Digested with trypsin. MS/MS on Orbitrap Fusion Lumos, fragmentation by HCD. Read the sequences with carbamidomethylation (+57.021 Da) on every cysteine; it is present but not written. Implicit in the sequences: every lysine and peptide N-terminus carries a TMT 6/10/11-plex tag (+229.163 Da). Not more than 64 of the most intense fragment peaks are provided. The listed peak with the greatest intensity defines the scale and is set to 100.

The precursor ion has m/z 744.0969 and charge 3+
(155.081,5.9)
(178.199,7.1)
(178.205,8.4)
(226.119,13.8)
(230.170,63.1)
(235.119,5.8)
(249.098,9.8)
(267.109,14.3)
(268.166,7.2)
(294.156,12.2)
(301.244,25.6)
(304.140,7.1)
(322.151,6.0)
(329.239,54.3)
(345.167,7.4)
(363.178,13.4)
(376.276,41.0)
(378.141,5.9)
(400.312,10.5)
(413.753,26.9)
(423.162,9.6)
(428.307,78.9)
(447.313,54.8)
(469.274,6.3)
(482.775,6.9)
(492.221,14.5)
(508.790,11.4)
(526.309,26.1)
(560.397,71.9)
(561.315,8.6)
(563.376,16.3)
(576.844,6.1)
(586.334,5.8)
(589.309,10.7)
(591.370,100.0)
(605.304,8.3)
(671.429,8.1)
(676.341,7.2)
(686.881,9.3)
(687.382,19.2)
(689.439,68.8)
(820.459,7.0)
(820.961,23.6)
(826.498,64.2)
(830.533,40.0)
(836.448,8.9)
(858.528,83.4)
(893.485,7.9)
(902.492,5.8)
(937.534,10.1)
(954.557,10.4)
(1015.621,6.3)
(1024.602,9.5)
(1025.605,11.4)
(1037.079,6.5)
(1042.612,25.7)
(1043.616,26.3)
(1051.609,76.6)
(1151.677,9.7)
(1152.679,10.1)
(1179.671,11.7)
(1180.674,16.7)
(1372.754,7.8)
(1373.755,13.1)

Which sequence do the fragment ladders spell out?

The precursor ion at m/z 744.0969 carries charge 3+, so its neutral mass is 2229.269 Da.

y series from the C-terminal end, starting value H2O + H+ (19.018):
y1 376.276: +357.258 = K(+229.16)
y2 447.313: +71.037 = A
y3 560.397: +113.084 = L/I
y4 689.439: +129.042 = E
y5 826.498: +137.059 = H
y6 954.557: +128.059 = Q
y7 1051.609: +97.052 = P
y 1372.754: +321.145 = residues not identified by this step
Taking the last y ion from MH+ leaves 857.52 = residues not identified by this step

b ions in order from the N-terminus, measured from a proton (1.007):
b1 329.239: +328.232 = V with the terminal +229.16
b2 428.307: +99.068 = V
b3 591.370: +163.063 = Y
b 858.528: +267.158 = residues not identified by this step
b 1042.612: +184.084 = a gap, perhaps P + S
b 1179.671: +137.059 = H

Sequence with mass gaps: VVY[gap 267.158][gap 184.084]HPQHELAK. Each L may be isoleucine.

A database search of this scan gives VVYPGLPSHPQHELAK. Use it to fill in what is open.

The gap of 267.158 is PGL, calculated 267.158.
The gap of 184.084 is PS, calculated 184.085.
Calculated mass 2229.268 Da; observed 2229.269 Da.

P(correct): 99%
Peak identities: int PG at 155.081 | int PQ at 226.119 | tag ion at 230.170 | int HP at 235.119 | int HE-H2O at 249.098 | int HE at 267.109 | int PGL at 268.166 | a1 at 301.244 | int PSH-H2O at 304.140 | int PSH at 322.151 | b1 at 329.239 | int HPQ at 363.178 | y1 at 376.276 | a2 at 400.312 | y5²⁺ at 413.753 | b2 at 428.307 | y2 at 447.313 | int PQHE at 492.221 | y7²⁺ at 526.309 | y3 at 560.397 | a3 at 563.376 | int PGLPSH at 589.309 | b3 at 591.370 | int PQHEL at 605.304 | y4-H2O at 671.429 | int PQHELA at 676.341 | y10²⁺ at 686.881 | y4 at 689.439 | y13²⁺ at 820.459 | y5 at 826.498 | a6 at 830.533 | b6 at 858.528 | y14-NH3²⁺ at 893.485 | y6-NH3 at 937.534 | y6 at 954.557 | b8-H2O at 1024.602 | b8-H2O iso1 at 1025.605 | b8 at 1042.612 | b8 iso1 at 1043.616 | y7 at 1051.609 | a9 at 1151.677 | a9 iso1 at 1152.679 | b9 at 1179.671 | b9 iso1 at 1180.674 | y10 at 1372.754 | y10 iso1 at 1373.755